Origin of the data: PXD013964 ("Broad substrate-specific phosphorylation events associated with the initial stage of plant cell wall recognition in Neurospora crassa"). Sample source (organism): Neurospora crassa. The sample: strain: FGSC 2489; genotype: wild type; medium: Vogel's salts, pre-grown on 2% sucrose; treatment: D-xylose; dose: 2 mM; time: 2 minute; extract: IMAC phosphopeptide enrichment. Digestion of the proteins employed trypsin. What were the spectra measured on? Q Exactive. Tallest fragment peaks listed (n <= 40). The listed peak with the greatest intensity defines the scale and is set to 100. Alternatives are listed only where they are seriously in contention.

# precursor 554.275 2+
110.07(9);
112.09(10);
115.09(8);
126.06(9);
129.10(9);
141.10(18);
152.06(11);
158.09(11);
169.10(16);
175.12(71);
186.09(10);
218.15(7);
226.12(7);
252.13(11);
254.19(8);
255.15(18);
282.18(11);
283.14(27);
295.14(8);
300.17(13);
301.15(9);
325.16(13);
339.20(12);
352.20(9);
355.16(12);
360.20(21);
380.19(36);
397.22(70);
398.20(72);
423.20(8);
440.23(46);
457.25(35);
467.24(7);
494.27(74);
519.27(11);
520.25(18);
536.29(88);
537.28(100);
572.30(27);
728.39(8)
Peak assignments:
218.15 y2
572.30 y6
728.39 y8
129.10 y1-H2O
169.10 b2-H3PO4
282.18 b3-H3PO4
339.20 b4-H3PO4
Best candidate: S[Phospho]VIGVPAADAK (confidence 90%)
Formula: C45H79N12O18P
Monoisotopic mass: 1106.5373 Da
Explained intensity: 9%
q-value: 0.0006
Neutral mass: 1106.535 Da
Order taken from the database: S1-I3, G4-V5, P6-D9, A10-K11